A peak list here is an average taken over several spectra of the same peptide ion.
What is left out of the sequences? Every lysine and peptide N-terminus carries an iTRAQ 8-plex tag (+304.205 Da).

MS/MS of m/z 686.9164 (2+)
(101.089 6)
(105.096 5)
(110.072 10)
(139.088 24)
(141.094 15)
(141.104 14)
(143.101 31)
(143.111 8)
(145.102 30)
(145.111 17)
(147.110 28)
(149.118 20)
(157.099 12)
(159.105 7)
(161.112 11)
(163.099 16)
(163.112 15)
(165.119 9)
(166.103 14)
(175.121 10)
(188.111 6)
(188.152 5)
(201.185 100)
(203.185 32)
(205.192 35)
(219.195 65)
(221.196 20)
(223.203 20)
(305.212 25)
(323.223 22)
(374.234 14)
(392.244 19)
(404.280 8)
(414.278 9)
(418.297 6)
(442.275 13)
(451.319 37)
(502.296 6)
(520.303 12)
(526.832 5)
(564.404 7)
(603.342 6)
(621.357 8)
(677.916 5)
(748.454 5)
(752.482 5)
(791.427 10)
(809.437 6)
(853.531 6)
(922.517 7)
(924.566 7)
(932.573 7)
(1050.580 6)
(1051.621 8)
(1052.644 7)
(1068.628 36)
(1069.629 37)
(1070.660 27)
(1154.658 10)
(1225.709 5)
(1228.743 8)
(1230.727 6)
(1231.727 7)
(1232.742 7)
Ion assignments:
| m/z | ion |
|---|---|
| 451.319 | y1 +K |
| 564.404 | y2 +L |
| 752.482 | y4 +ST |
| 853.531 | y5 +T |
| 392.244 | b1 +S |
| 520.303 | b2 +Q |
| 621.357 | b3 +T |
| 809.437 | b5 +ST |
| 922.517 | b6 +L |
| 502.296 | b2-18 |
| 603.342 | b3-18 |
| 791.427 | b5-18 |
| 677.916 | precursor-18^2 |
| 305.212 | tag ion |
Candidate peptides:
* SQTSTLK [0.90]
PTMs: only the fixed ones | Monoisotopic mass: 1371.8183 Da | Explained intensity: 16% | Bonds covered: 5 of 6 | Taxon: Escherichia coli | Stretches of unproven order: S4-T5

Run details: The sample under study is from Escherichia coli. Fragmentation method: HCD.